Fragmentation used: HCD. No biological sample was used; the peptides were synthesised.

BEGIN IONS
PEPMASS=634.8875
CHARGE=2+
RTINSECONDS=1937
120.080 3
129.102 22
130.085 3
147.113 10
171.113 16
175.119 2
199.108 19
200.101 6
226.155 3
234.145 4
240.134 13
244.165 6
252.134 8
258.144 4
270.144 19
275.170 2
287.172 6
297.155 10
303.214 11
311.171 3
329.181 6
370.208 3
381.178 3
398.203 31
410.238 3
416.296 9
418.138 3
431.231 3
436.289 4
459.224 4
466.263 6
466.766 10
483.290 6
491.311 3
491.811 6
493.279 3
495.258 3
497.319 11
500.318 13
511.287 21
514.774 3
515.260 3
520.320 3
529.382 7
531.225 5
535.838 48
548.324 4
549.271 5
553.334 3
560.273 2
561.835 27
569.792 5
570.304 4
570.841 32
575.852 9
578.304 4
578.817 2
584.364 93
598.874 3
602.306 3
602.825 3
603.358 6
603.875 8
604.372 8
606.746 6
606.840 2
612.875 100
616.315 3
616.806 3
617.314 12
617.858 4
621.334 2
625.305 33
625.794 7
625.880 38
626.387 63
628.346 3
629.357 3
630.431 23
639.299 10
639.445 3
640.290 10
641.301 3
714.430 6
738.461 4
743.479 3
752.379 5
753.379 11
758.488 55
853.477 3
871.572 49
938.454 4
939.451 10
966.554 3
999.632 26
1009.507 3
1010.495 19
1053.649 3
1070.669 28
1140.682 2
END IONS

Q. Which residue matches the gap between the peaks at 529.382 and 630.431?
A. Delta = 101.049; match: threonine (T) (residue mass 101.048).

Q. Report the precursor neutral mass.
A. Subtract 1.00728 from the m/z and multiply the result by 2: 1267.760 Da.

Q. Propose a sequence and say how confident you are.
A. TPAQIQTLLRK
Estimated confidence: 99%

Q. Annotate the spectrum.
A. 147.113 -> y1 | 303.214 -> y2 | 416.296 -> y3 | 529.382 -> y4 | 630.431 -> y5 | 758.488 -> y6 | 871.572 -> y7 | 436.289 -> y7^2 | 999.632 -> y8 | 500.318 -> y8^2 | 1070.669 -> y9 | 535.838 -> y9^2 | 584.364 -> y10^2 | 199.108 -> b2 | 270.144 -> b3 | 398.203 -> b4 | 511.287 -> b5 | 853.477 -> b8 | 966.554 -> b9 | 561.835 -> b10^2 | 129.102 -> y1-H2O | 130.085 -> y1-NH3 | 491.311 -> y8-H2O^2 | 1053.649 -> y9-NH3 | 575.852 -> y10-NH3^2 | 252.134 -> b3-H2O | 381.178 -> b4-NH3 | 493.279 -> b5-H2O | 621.334 -> b6-H2O | 171.113 -> a2 | 370.208 -> a4 | 483.290 -> a5 | 625.880 -> prec-H2O^2 | 200.101 -> internal-AQ | 297.155 -> internal-PAQ | 410.238 -> internal-PAQI

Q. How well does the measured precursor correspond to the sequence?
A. Compared with the calculated m/z (634.8879), the error amounts to -0.6 ppm.